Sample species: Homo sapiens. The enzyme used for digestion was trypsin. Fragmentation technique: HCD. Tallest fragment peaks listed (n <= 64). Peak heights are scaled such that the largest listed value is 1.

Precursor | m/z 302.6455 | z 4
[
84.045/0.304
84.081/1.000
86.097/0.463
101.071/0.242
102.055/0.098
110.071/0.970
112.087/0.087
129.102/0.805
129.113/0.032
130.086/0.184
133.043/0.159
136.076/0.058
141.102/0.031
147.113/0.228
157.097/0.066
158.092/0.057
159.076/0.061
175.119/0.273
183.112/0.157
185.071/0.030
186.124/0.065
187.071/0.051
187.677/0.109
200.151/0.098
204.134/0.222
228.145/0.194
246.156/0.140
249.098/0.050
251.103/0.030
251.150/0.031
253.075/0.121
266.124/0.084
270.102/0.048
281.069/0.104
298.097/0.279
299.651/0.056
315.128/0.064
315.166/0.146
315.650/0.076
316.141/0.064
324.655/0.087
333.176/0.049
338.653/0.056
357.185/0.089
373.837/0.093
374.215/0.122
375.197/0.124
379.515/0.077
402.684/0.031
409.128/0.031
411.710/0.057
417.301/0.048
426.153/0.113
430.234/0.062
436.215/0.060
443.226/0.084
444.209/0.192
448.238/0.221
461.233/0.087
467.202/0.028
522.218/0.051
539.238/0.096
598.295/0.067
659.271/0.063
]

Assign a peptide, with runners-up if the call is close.
AC[Carbamidomethyl]HQLHQEGK
Confidence: 99%

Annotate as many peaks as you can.
E-H2O immonium 84.045, K-NH3 immonium 84.081, L/I immonium 86.097, Q immonium 101.071, E immonium 102.055, H immonium 110.071, y1-H2O+ 129.102, y1-NH3+ 130.086, C(cam) immonium 133.043, y1+ 147.113, b3++ 185.071, y2-H2O+ 186.124, y2+ 204.134, b4++ 249.098, y5++ 299.651, internal QEG 315.128, y3-H2O+ 315.166, y3+ 333.176, y9+++ 379.515, y7-NH3++ 411.710, internal C[Carbamidomethyl]HQ 426.153, y4-H2O+ 443.226, y4-NH3+ 444.209, y4+ 461.233, internal C[Carbamidomethyl]HQL 539.238, y5+ 598.295

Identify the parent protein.
Aldo-keto reductase family 7 member A3 (AKR7A3, O95154), residues 127 to 136; number of other genes with the same peptide: 1.

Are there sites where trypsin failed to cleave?
None.

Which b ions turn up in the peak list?
b3 and b4.